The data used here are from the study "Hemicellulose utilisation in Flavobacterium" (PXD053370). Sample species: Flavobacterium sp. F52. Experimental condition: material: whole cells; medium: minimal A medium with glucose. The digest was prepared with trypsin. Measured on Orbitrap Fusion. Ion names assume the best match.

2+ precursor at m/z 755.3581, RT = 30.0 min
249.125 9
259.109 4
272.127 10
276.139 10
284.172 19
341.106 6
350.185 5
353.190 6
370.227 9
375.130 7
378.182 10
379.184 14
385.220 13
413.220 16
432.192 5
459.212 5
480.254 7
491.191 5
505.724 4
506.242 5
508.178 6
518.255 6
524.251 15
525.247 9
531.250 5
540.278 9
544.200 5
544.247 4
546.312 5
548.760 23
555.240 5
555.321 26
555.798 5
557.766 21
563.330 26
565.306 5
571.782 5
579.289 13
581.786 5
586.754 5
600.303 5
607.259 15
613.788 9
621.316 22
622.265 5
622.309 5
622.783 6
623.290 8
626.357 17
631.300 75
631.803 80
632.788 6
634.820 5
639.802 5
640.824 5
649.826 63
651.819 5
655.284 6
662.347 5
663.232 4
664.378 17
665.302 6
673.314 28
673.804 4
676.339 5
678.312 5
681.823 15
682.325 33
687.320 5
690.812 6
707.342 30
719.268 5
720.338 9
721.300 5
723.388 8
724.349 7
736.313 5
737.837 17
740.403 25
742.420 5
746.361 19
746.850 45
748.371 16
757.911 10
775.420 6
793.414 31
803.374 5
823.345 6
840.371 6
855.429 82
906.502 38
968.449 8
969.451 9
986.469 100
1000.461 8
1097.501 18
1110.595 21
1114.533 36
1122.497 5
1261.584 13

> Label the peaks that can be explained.
b2 249.125
y2 284.172
int. QMD 375.130
b3-H2O 378.182
y3 385.220
b4-H2O 506.242
b4 524.251
y10-H2O²⁺ 548.760
y5 555.321
y10²⁺ 557.766
y11-NH3²⁺ 622.783
y11-NH3²⁺ isotope 623.290
y6 626.357
y11²⁺ 631.300
y11²⁺ isotope 631.803
b5 655.284
b12-H2O²⁺ 673.314
b12-NH3²⁺ 673.804
y12²⁺ 681.823
y7-NH3 723.388
y7 740.403
prec-H2O²⁺ 746.361
prec-NH3²⁺ 746.850
y8 855.429
y9-H2O 968.449
y9-NH3 969.451
y9 986.469
y10-NH3 1097.501
y10 1114.533
y11 1261.584

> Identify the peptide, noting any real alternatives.
FTFQMDNAGLTHK 0.99

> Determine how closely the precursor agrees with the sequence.
Theory gives m/z 755.3614; the error is then -4.3 ppm.

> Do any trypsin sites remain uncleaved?
None.